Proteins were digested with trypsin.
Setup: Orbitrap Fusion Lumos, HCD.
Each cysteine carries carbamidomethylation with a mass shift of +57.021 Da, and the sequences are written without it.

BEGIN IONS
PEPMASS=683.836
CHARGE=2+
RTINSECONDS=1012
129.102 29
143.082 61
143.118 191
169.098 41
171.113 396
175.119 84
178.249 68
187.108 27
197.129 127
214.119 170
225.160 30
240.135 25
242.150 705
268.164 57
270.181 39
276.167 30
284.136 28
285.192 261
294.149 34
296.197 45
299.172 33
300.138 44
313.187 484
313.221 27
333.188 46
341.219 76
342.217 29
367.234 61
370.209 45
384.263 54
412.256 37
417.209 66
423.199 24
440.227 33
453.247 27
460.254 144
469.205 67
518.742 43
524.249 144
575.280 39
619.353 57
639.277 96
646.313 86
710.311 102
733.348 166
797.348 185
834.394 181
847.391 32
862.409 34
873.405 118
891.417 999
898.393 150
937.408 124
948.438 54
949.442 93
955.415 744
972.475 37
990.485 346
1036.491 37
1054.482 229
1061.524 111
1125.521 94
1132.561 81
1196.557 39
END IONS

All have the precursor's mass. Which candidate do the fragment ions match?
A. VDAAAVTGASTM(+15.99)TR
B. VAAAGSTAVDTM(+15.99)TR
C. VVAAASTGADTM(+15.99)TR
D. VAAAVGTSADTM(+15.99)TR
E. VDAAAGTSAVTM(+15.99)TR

Best fit: D

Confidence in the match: almost certain
Peak annotations: 143.082 -> int. AA, 143.118 -> a2, 171.113 -> b2, 175.119 -> y1, 214.119 -> int. AAA, 242.150 -> b3, 276.167 -> y2, 285.192 -> a4, 299.172 -> int. AAVG, 313.187 -> b4, 384.263 -> a5, 412.256 -> b5, 423.199 -> y3, 460.254 -> y4-CH4SO, 469.205 -> y9-H2O++, 518.742 -> y10-H2O++, 524.249 -> y4, 575.280 -> y5-CH4SO, 639.277 -> y5, 646.313 -> y6-CH4SO, 710.311 -> y6, 733.348 -> y7-CH4SO, 797.348 -> y7, 834.394 -> y8-CH4SO, 891.417 -> y9-CH4SO, 898.393 -> y8, 937.408 -> y9-H2O, 955.415 -> y9, 990.485 -> y10-CH4SO, 1054.482 -> y10, 1061.524 -> y11-CH4SO, 1125.521 -> y11, 1132.561 -> y12-CH4SO, 1196.557 -> y12